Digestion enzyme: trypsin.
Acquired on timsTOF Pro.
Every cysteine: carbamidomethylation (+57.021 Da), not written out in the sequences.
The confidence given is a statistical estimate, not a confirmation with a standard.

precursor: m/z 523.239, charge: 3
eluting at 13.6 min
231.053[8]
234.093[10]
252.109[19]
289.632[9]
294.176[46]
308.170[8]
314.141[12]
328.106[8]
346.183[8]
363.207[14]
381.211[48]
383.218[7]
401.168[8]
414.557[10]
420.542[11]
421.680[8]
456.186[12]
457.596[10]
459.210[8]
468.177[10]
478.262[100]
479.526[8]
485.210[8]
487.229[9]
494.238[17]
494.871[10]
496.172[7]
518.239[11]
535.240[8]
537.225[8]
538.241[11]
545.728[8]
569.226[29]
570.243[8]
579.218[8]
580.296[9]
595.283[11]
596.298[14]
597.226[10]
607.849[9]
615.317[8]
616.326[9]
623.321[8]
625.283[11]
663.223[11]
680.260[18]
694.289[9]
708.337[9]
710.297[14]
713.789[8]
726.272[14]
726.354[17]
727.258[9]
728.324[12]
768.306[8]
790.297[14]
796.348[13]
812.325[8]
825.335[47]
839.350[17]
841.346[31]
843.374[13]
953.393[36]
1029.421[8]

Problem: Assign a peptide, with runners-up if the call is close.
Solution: GGHLETDDQHPSFK, 99%

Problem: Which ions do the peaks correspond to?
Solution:
- y2 +FK, 294.176
- y3 +S, 381.211
- y4 +P, 478.262
- y5 +H, 615.317
- y5^2, 308.170
- y8^2 +DDQ, 487.229
- b3 +GGH, 252.109
- b5 +LE, 494.238
- b6 +T, 595.283
- b7 +D, 710.297
- b8 +D, 825.335
- b9 +Q, 953.393
- b10^2 +H, 545.728
- y3-H2O, 363.207
- y6-NH3, 726.354
- b10-NH3^2, 537.225
- int(LETD), 459.210

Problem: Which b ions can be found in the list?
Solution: b3, b5, b6, b7, b8, b9 and b10.